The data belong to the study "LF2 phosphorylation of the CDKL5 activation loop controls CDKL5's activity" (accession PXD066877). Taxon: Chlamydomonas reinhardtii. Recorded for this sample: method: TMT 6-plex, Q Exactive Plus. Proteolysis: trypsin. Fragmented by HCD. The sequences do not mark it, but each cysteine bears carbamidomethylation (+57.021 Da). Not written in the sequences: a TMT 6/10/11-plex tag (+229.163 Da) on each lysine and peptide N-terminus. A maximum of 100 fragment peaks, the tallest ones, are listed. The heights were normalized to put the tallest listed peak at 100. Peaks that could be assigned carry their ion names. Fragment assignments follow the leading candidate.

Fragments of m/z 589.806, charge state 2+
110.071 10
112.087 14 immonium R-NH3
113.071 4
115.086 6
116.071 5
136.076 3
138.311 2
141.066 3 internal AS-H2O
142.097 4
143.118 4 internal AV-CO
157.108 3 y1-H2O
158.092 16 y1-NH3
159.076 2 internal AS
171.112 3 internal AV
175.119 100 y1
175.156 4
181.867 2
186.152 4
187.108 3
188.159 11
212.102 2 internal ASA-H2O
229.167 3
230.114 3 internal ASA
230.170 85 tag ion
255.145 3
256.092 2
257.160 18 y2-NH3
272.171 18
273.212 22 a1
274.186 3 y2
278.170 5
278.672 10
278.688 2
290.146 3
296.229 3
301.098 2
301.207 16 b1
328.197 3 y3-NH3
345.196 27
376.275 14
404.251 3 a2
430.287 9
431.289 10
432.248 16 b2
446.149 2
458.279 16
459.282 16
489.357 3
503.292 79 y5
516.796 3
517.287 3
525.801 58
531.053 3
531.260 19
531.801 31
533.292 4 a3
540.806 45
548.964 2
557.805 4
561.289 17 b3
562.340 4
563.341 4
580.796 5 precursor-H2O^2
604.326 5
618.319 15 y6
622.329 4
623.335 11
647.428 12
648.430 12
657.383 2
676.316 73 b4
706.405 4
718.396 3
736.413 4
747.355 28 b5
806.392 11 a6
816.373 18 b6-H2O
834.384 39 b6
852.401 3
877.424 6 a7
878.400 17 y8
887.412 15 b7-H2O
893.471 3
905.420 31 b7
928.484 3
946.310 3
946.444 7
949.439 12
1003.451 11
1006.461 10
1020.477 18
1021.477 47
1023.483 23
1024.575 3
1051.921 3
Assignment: AMEDASAVR
Probability: 99%
Modified residues: only the fixed ones | Theoretical neutral mass: 1177.5964 Da | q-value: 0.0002 | Protein's organism: Chlamydomonas reinhardtii | Neutral mass: 1177.597 Da